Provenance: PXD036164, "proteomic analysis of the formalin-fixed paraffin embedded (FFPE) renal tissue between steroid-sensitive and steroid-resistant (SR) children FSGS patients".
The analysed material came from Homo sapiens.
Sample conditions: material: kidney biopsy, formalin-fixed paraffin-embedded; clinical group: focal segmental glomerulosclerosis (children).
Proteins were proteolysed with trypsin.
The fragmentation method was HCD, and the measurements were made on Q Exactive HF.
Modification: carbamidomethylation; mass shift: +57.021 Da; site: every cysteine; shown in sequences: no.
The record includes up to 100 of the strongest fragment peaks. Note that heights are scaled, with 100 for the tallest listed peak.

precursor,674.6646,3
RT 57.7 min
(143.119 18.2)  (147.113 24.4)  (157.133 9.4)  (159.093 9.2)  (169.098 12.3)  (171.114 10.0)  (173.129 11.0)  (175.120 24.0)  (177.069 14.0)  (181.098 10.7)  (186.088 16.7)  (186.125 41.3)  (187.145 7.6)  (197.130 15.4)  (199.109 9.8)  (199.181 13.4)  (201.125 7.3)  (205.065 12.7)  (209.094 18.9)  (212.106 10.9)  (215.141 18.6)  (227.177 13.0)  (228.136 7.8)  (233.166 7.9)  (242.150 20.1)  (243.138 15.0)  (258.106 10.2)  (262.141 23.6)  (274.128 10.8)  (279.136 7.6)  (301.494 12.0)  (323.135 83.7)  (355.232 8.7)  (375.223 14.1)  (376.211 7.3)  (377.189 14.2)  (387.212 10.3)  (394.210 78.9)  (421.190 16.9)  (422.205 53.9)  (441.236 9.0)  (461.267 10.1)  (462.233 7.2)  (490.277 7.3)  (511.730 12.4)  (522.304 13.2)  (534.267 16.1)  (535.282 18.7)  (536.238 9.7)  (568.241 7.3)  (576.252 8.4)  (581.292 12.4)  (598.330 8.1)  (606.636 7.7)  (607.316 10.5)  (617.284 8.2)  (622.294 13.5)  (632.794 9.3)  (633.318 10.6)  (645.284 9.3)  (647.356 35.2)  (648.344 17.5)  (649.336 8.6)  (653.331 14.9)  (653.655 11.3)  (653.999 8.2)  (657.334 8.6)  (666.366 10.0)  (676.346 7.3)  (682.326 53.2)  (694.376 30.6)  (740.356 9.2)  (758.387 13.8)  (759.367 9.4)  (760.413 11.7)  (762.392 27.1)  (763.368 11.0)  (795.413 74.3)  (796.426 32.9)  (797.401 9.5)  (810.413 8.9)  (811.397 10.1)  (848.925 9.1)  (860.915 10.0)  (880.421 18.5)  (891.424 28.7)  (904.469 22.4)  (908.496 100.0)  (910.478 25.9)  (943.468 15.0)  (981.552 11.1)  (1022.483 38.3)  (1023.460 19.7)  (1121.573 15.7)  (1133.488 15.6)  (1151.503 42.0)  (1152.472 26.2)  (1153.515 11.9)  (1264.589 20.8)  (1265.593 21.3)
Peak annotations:
- 147.113: y1
- 159.093: immonium W
- 177.069: a2
- 205.065: b2
- 262.141: y2
- 461.267: y4
- 511.730: y8++
- 576.252: y9++
- 581.292: b6-CH4SO
- 606.636: y15+++
- 632.794: y10++
- 645.284: b6
- 647.356: y5
- 694.376: b7-CH4SO
- 740.356: b7-H2O
- 758.387: b7
- 762.392: y6
- 810.413: y13++
- 860.915: y14++
- 891.424: y7
- 1133.488: y9-H2O
- 1151.503: y9
- 1264.589: y10
- 1265.593: y10 M+1
Suggested sequence: M(ox)GPTELLIEMEDWK(me)GDK
Probability: 0.80